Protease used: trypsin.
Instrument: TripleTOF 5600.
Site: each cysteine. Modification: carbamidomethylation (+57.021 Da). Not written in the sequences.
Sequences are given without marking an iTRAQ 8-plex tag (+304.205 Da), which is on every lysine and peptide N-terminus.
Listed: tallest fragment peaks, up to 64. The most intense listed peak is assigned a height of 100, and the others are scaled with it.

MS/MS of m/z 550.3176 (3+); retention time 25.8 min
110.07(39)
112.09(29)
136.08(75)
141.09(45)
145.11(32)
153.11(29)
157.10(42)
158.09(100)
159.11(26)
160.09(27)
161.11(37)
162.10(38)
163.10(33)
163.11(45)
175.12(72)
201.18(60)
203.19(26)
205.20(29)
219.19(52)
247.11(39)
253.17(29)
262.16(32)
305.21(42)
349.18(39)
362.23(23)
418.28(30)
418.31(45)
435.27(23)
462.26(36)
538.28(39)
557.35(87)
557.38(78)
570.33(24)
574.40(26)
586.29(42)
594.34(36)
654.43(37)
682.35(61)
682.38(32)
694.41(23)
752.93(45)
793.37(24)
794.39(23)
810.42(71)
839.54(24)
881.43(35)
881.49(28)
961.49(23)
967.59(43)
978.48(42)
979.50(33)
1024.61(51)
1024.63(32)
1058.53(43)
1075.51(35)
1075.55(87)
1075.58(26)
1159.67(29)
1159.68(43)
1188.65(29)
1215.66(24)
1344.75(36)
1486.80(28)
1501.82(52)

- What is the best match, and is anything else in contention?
  - LRPPAQGYLSSR | 0.99

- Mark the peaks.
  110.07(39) [?]
112.09(29) [?]
136.08(75) [immonium Y]
141.09(45) [?]
145.11(32) [?]
153.11(29) [?]
157.10(42) [?]
158.09(100) [?]
159.11(26) [?]
160.09(27) [?]
161.11(37) [?]
162.10(38) [?]
163.10(33) [?]
163.11(45) [?]
175.12(72) [y1]
201.18(60) [?]
203.19(26) [?]
205.20(29) [?]
219.19(52) [?]
247.11(39) [?]
253.17(29) [?]
262.16(32) [y2]
305.21(42) [intact tag]
349.18(39) [y3]
362.23(23) [?]
418.28(30) [?]
418.31(45) [?]
435.27(23) [?]
462.26(36) [y4]
538.28(39) [y10^2+]
557.35(87) [?]
557.38(78) [b2-17]
570.33(24) [?]
574.40(26) [b2]
586.29(42) [?]
594.34(36) [b8^2+]
654.43(37) [b3-17]
682.35(61) [y6]
682.38(32) [?]
694.41(23) [b10^2+]
752.93(45) [?]
793.37(24) [?]
794.39(23) [?]
810.42(71) [y7]
839.54(24) [b5]
881.43(35) [y8]
881.49(28) [?]
961.49(23) [y9-17]
967.59(43) [b6]
978.48(42) [?]
979.50(33) [?]
1024.61(51) [?]
1024.63(32) [b7]
1058.53(43) [y10-17]
1075.51(35) [?]
1075.55(87) [y10]
1075.58(26) [?]
1159.67(29) [?]
1159.68(43) [?]
1188.65(29) [?]
1215.66(24) [?]
1344.75(36) [?]
1486.80(28) [?]
1501.82(52) [?]

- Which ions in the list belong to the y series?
  y1, y2, y3, y4, y6, y7, y8 and y10.